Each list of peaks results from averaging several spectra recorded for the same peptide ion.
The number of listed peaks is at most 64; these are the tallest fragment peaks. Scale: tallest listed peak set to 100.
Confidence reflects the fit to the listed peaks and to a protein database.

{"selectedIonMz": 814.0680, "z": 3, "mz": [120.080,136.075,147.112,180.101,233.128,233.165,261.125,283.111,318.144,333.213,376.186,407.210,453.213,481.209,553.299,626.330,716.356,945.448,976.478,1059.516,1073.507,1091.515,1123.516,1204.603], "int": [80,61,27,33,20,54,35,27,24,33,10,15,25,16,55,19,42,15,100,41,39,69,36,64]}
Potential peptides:
  FIDLHSYSQLLM[Oxidation]YPYGYSVK: 99%
Modifications: oxidation on M12
Calculated monoisotopic mass: 2439.1821 Da
Explained intensity: 94%
Source protein: Carboxypeptidase A4 (CPA4, Q9UI42)
Location: 304-323
Species: Homo sapiens
Peaks accounted for: 976.478: y8 | 120.080: immonium F | 1091.515: b9 | 1204.603: b10 | 136.075: immonium Y | 553.299: y5 | 233.165: a2 | 716.356: y6 | 1059.516: y9-CH4SO | 1073.507: b9-H2O | 1123.516: y9 | 261.125: internal-LM[Oxidation] | 333.213: y3 | 147.112: y1 | 453.213: internal-DLHS | 318.144: internal-PYG | 233.128: internal-LM[Oxidation]-CO | 626.330: b5 | 481.209: internal-YPYG | 945.448: b8-H2O | 407.210: y7++ | 376.186: b3

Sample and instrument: Material from Homo sapiens was analysed. Precursors were fragmented using HCD.